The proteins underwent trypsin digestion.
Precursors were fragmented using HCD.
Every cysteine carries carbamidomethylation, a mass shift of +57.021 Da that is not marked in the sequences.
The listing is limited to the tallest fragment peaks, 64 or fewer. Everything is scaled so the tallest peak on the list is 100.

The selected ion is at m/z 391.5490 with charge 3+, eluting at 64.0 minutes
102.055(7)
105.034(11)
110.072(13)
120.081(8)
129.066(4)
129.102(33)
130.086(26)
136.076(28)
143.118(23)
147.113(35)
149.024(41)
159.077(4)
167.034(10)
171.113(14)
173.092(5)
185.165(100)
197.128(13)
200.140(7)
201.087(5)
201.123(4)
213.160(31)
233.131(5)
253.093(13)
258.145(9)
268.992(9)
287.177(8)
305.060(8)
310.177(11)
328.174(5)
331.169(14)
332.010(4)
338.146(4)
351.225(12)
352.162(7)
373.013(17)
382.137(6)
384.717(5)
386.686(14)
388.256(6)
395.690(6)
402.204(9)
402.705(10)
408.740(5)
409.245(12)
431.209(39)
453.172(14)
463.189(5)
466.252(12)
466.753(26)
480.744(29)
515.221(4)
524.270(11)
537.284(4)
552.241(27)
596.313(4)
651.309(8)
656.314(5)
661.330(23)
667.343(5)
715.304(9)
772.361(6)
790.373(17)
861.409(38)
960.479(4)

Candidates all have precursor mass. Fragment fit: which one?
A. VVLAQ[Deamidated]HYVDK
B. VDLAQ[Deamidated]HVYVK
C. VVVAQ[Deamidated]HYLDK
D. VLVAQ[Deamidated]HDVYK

The peptide is VLVAQ[Deamidated]HDVYK (D).

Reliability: very strong, 99%
Peak labels: 110.072 is immonium H, 129.102 is y1-18, 130.086 is y1-17, 136.076 is immonium Y, 143.118 is int. VA-28, 147.113 is y1, 171.113 is int. VA, 173.092 is int. AQ[Deamidated]-28, 185.165 is a2, 201.087 is int. AQ[Deamidated], 213.160 is b2, 253.093 is int. HD, 310.177 is y2, 331.169 is y5(2+), 338.146 is int. AQ[Deamidated]H, 352.162 is int. HDV, 382.137 is int. Q[Deamidated]HD, 386.686 is y6-18(2+), 395.690 is y6(2+), 409.245 is y3, 431.209 is y7(2+), 453.172 is int. AQ[Deamidated]HD, 480.744 is y8(2+), 515.221 is int. HDVY, 524.270 is y4, 537.284 is y9(2+), 661.330 is y5, 772.361 is y6-18, 790.373 is y6, 861.409 is y7, 960.479 is y8